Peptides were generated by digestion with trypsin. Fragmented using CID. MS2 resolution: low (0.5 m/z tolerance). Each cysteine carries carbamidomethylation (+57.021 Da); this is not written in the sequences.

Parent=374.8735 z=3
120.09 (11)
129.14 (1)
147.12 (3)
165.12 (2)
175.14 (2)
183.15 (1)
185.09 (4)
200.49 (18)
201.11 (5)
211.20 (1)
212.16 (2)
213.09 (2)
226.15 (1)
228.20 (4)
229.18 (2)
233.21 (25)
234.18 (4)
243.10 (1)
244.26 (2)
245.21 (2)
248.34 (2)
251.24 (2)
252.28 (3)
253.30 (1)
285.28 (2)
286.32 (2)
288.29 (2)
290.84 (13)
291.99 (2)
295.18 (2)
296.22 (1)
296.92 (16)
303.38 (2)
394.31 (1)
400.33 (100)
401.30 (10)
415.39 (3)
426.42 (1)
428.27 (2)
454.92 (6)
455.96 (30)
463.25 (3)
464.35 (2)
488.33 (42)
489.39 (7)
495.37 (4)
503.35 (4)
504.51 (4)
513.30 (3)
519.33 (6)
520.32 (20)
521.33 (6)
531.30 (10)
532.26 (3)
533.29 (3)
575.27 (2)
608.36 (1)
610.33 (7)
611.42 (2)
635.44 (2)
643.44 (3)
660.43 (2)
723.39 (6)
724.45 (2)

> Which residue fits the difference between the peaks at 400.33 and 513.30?
Peak-to-peak difference 112.97; matches leucine or isoleucine (L/I), residue mass 113.08.

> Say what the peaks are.
175.14 -> y1 +R, 303.38 -> y2 +Q, 400.33 -> y3 +P, 200.49 -> y3(2+), 513.30 -> y4 +L, 455.96 -> y7(2+) +LHF, 504.51 -> y8(2+) +P, 213.09 -> b2 +DP, 463.25 -> b4 +LH, 610.33 -> b5 +F, 723.39 -> b6 +L, 296.92 -> b5-18(2+), 185.09 -> a2, 120.09 -> immonium F, 401.30 -> y3 isotope, 611.42 -> b5 isotope, 724.45 -> b6 isotope

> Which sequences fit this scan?
DPLHFLPQR [confident]

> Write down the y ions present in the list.
y1, y2, y3, y4, y7 and y8.

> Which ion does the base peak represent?
The peak at m/z 400.33 belongs to y3, i.e. the last 3 residues (PQR), charge 1+.

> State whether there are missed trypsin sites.
Missed cleavages: none.

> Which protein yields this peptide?
Enterochelin esterase (B9G79_10780, A0A1Z3N965, Bdellovibrio bacteriovorus), residues 264 to 272.